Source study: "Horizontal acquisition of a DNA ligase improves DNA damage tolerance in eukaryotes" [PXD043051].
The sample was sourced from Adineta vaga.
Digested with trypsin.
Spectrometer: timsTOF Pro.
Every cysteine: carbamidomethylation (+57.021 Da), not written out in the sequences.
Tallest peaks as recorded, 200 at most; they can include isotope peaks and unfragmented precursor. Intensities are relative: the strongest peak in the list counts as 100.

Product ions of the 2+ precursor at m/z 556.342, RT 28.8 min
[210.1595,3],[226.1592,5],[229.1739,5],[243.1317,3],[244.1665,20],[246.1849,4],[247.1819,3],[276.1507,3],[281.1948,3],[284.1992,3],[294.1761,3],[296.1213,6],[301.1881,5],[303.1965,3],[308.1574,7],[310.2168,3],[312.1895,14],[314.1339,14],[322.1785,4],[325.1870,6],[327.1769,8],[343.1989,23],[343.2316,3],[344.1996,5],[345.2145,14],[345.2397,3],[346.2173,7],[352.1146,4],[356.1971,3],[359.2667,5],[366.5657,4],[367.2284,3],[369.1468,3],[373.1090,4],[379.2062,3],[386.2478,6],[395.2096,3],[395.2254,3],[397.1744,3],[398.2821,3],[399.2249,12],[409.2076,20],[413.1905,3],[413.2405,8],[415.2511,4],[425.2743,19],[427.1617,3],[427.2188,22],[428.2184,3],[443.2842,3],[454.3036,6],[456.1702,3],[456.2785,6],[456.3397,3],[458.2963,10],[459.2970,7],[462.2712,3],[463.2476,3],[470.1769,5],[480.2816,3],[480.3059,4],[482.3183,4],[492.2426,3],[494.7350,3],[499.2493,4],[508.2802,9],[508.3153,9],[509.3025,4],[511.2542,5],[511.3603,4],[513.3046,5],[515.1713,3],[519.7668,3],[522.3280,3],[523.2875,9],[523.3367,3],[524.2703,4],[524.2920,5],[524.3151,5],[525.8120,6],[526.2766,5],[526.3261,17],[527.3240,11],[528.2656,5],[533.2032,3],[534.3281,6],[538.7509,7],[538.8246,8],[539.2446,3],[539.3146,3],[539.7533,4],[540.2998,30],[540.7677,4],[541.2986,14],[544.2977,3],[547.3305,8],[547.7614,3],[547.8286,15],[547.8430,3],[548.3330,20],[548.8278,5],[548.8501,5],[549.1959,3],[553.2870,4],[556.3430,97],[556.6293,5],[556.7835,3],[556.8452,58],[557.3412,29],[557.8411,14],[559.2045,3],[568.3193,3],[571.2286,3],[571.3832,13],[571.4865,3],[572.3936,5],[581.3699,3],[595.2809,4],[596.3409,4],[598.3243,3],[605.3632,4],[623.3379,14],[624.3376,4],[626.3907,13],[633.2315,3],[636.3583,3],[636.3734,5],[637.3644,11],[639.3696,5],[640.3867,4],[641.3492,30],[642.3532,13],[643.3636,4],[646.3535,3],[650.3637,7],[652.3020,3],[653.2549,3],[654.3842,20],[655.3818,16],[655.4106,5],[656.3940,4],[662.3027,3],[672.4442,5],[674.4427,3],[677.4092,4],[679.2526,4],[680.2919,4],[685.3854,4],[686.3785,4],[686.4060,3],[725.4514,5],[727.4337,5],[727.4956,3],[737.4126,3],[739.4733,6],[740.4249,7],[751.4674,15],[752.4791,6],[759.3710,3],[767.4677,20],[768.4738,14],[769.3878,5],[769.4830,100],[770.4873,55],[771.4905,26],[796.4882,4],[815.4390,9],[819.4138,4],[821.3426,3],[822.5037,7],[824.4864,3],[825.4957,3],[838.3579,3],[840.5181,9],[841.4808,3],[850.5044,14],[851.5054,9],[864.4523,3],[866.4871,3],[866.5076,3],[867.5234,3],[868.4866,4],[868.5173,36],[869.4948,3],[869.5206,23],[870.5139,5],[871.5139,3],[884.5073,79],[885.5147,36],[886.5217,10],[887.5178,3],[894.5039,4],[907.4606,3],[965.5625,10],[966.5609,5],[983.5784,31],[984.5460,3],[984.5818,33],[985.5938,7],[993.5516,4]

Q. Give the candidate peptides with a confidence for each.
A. KVDPTILTPK, 99%

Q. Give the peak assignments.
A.
- 244.1665: y2 +PK
- 345.2145: y3 +T
- 458.2963: y4 +L
- 571.3832: y5 +I
- 769.4830: y7 +PT
- 884.5073: y8 +D
- 983.5784: y9 +V
- 343.1989: b3 +KVD
- 654.3842: b6 +PTI
- 767.4677: b7 +L
- 868.5173: b8 +T
- 965.5625: b9 +P
- 655.4106: y6-NH3
- 751.4674: y7-H2O
- 866.5076: y8-H2O
- 210.1595: b2-H2O
- 325.1870: b3-H2O
- 523.2875: b5-H2O
- 524.2703: b5-NH3
- 636.3734: b6-H2O
- 850.5044: b8-H2O
- 626.3907: a6
- 739.4733: a7
- 840.5181: a8
- 547.3305: precursor-H2O^2
- 547.8286: precursor-NH3^2
- 556.3430: precursor^2
- 314.1339: internal-DPT
- 425.2743: internal-PTIL
- 427.2188: internal-DPTI
- 526.3261: internal-PTILT
- 344.1996: b3 M+1
- 346.2173: y3 M+1
- 428.2184: internal-DPTI M+1
- 524.2920: b5-H2O M+1
- 548.3330: precursor-NH3^2 M+1
- 556.8452: precursor^2 M+1
- 655.3818: b6 M+1
- 768.4738: b7 M+1
- 770.4873: y7 M+1
- 771.4905: y7 M+2
- 851.5054: b8-H2O M+1
- 869.5206: b8 M+1
- 885.5147: y8 M+1
- 886.5217: y8 M+2
- 887.5178: y8 M+3
- 966.5609: b9 M+1
- 984.5818: y9 M+1
- 985.5938: y9 M+2

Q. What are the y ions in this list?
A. y2, y3, y4, y5, y7, y8 and y9.

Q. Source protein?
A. EF-hand domain-containing protein (EDS130_LOCUS6691, A0A813V7W7, Adineta ricciae), residues 8 to 17 (shared; other genes: 2).